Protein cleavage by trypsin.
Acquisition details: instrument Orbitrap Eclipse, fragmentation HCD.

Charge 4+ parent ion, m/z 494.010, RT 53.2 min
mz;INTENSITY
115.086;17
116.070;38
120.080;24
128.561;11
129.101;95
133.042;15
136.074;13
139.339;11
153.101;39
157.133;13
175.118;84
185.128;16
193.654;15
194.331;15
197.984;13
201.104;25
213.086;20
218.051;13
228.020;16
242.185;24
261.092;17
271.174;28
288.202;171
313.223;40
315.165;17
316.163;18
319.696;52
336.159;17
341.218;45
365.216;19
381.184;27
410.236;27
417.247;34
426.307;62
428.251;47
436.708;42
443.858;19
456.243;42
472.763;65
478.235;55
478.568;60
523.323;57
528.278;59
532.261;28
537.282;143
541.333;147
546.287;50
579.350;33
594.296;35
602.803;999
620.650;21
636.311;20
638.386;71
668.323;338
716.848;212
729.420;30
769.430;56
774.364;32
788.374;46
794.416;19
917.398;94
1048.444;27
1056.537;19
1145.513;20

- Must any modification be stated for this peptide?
  No, there is none to report.

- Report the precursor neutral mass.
  It is 1972.011 Da, since (m/z − 1.00728) × 4 gives that value.

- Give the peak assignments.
  602.80 (y9(2+)) | 668.32 (y10(2+)) | 716.85 (y11(2+)) | 288.20 (y2) | 541.33 (b5) | 537.28 (y8(2+)) | 175.12 (y1) | 638.39 (b6) | 472.76 (y7(2+)) | 426.31 (b4) | 478.57 (y11(3+) 13C) | 528.28 (y4-H2O) | 523.32 (b5-H2O) | 769.43 (b7) | 478.24 (y11(3+)) | 319.70 (b6(2+)) | 546.29 (y4) | 428.25 (internal-KALD) | 313.22 (b3) | 417.25 (y3) | 774.36 (y12(2+)) | 271.17 (b5(2+)) | 242.19 (b2) | 620.65 (y15(3+)) | 213.09 (internal-DP) | 1056.54 (y8-NH3) | 261.09 (internal-ME) | 185.13 (internal-AL) | 157.13 (internal-AL-CO)

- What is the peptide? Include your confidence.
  {"LKALDPMMEREIEELR": "confident, 99%"}

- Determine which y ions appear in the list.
  y1, y2, y3, y4, y7, y8, y9, y10, y11, y12 and y15.